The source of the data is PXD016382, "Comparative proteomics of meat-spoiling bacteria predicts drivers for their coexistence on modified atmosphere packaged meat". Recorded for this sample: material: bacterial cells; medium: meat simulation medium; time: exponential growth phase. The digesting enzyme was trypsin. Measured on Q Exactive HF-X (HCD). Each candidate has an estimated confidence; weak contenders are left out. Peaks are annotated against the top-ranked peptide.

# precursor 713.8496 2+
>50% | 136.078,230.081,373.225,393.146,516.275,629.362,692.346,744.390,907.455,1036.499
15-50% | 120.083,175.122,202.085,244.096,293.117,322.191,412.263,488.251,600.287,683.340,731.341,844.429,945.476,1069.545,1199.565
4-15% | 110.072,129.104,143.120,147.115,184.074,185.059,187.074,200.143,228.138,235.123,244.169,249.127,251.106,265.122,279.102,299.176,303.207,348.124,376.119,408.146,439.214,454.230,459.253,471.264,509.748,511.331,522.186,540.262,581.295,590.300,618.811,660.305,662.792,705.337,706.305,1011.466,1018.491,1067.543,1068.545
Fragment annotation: 175.122 y(1) +R; 373.225 y(3) +PT; 488.251 y(4) +D; 660.305 y(6) +GD; 731.341 y(7) +A; 844.429 y(8) +L; 945.476 y(9) +T; 590.300 y(11)²⁺ +PH; 618.811 y(12)²⁺ +G; 581.295 y(11)-H2O²⁺; 705.337 p-NH3²⁺; 110.072 Imm-H; 120.083 Imm-F
Call: (+43.01)-FGPHTLAGDDPTR - 0.80